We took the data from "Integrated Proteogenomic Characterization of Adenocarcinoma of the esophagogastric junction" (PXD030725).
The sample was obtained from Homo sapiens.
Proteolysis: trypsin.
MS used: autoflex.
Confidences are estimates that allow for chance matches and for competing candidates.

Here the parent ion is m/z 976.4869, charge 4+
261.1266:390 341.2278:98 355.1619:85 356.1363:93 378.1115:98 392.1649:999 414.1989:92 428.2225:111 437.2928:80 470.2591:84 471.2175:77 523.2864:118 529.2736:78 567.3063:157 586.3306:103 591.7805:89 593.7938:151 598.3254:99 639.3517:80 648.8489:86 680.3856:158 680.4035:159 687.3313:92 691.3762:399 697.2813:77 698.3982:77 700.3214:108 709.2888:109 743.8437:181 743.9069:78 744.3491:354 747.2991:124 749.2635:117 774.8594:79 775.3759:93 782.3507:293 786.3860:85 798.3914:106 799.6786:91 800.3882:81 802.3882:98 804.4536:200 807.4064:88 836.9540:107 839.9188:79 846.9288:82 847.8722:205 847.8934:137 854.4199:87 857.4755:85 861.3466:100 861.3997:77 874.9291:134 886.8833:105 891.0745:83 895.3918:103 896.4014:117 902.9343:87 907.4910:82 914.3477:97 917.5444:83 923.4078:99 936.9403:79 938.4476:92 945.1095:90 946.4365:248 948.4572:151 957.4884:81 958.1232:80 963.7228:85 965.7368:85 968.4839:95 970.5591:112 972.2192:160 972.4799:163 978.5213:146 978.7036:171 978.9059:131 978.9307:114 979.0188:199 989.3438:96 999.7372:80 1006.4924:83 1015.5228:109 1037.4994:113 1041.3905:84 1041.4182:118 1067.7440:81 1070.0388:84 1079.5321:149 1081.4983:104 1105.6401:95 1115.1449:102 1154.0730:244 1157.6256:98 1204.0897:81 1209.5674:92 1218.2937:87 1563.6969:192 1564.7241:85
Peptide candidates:
1) YGVKPHDIFEANDLFENTNHTQVQSTLLALASMAK - probable, 90%
Elemental formula: C173H268N46O55S | Theoretical neutral mass: 3901.9309 Da | Matched intensity: 12% | Cleavages seen: 8 of 34 | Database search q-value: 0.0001 | Source protein: Calponin-1 (CNN1, P51911) | Position in protein: 98-132 | Measured neutral mass: 3901.918 Da | Order not fixed by the main ion series: Y1-F9, A11-D13, F15-E16, N17-T26, A29-K35
Peak labels: y7 691.38, y8 804.45, y9 917.54, b9^2 529.27, b10^2 593.79, b13^2 743.84, b14^2 800.39, b16^2 938.45, y20-H2O^2 1070.04, p-NH3^4 972.22